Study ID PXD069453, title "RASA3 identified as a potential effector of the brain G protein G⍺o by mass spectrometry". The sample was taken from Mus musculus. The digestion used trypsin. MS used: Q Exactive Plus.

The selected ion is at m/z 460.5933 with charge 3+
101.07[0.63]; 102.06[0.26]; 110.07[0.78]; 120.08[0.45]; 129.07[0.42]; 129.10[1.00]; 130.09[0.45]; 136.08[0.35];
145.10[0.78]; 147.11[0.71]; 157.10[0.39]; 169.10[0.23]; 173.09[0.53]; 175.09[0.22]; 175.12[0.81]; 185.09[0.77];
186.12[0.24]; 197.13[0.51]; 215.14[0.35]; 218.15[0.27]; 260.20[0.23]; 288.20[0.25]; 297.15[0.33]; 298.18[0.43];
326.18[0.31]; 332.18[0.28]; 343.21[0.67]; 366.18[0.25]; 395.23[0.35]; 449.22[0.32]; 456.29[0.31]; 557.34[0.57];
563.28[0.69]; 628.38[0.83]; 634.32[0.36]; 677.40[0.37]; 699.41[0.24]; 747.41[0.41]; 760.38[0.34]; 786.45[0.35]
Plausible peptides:
  [+26.0157]-SALPAQSAATLPAR	85%
Theoretical neutral mass: 1378.7569 Da
Bond coverage: 10 of 13
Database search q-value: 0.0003
Protein match: Spectrin beta chain, non-erythrocytic 1 (Sptbn1, Q62261)
Protein positions: 2177-2190
Organism: Mus musculus
Neutral mass: 1378.758 Da
Order taken from the database: S1-A2, A5-Q6, P12-A13
Assigned peaks: 101.07 imm. Q; 157.10 a2; 175.12 y1; 185.09 b2; 297.15 int. PAQ; 298.18 b3; 326.18 y3-NH3; 343.21 y3; 395.23 b4; 456.29 y4; 557.34 y5; 628.38 y6; 699.41 y7; 786.45 y8